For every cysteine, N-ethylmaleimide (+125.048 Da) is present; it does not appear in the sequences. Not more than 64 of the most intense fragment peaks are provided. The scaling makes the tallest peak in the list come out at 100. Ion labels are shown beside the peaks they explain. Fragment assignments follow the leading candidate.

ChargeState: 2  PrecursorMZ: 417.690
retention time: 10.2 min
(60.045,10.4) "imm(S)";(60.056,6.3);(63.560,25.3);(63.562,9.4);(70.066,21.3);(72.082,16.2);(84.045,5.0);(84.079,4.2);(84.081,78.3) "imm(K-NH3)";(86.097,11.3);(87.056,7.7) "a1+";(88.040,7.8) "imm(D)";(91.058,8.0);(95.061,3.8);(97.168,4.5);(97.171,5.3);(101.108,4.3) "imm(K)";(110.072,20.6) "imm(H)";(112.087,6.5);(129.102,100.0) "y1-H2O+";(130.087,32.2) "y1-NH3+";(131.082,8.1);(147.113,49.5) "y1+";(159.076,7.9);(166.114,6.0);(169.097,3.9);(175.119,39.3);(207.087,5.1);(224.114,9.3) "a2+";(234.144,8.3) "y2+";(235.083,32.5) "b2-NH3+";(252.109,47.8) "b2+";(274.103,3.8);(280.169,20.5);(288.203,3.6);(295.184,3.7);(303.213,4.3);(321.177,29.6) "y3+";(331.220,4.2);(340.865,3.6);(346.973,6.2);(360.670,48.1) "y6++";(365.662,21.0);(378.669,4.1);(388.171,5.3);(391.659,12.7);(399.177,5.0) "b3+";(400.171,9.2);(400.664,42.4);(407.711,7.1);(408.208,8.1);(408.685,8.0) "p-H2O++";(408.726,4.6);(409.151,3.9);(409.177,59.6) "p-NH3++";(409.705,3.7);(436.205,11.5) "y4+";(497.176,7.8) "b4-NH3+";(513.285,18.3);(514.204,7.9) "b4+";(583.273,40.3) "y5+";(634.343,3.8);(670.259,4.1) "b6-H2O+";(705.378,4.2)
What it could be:
1) NHFDSSK (prob. 99%)
PTMs: none
Matched intensity: 61%
Cleavages seen: 6 of 6
Protein match: Beta-heavy-spectrin (kst, Q23980)
Residues: 562-568
Protein's organism: Drosophila melanogaster

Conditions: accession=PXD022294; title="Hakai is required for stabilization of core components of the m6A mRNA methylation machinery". This one is from Drosophila melanogaster. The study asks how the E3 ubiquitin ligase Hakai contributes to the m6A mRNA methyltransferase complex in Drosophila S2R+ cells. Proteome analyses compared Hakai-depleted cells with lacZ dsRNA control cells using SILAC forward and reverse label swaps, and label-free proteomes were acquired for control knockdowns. enzyme=trypsin. The mass spectrometer used was Q Exactive Plus, with HCD as the fragmentation method.